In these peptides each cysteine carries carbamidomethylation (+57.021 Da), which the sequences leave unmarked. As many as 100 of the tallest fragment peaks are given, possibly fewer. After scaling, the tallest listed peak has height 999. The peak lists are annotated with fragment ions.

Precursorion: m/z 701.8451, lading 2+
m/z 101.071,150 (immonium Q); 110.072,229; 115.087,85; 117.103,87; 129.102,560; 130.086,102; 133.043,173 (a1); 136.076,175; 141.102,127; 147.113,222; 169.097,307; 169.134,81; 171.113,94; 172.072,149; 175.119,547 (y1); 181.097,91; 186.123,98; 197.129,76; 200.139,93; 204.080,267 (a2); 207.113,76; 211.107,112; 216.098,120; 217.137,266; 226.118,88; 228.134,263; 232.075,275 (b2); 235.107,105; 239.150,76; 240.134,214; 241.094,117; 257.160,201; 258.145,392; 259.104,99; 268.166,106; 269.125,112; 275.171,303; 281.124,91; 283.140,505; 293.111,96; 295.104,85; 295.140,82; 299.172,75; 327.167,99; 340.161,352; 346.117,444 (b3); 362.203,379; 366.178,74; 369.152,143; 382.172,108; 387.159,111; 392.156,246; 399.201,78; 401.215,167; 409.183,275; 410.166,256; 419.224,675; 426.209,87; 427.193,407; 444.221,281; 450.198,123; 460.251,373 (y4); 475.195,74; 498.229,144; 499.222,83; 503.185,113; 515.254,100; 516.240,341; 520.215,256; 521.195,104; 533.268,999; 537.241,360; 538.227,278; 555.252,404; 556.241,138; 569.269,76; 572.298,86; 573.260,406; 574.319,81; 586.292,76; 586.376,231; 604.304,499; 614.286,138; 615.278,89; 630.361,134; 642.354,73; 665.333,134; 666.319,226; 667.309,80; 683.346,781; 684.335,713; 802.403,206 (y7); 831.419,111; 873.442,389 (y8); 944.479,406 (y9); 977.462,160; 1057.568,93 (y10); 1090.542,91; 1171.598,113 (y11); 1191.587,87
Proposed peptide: CANLAAVQDGVER (confidence 99%)
Elemental formula: C56H95N19O21S | Calculated mass: 1401.6671 Da | Precursor mass error: +6.1 ppm | Explained intensity: 16% | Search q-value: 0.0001 | Taxon: Neurospora crassa | Neutral mass: 1401.676 Da | Order not fixed by the main ion series: C1-A2, V7-D9, G10-E12

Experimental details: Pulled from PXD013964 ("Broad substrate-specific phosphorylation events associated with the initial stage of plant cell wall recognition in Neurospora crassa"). The sample was sourced from Neurospora crassa. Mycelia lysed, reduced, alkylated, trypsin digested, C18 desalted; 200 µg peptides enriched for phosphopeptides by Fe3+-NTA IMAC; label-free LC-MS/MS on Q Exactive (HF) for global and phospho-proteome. Conditions of this sample: strain: FGSC 2489; genotype: wild type; medium: Vogel's salts, pre-grown on 2% sucrose; treatment: glucomannodextrins; dose: 2 mM; time: 2 minute. The digestion used trypsin.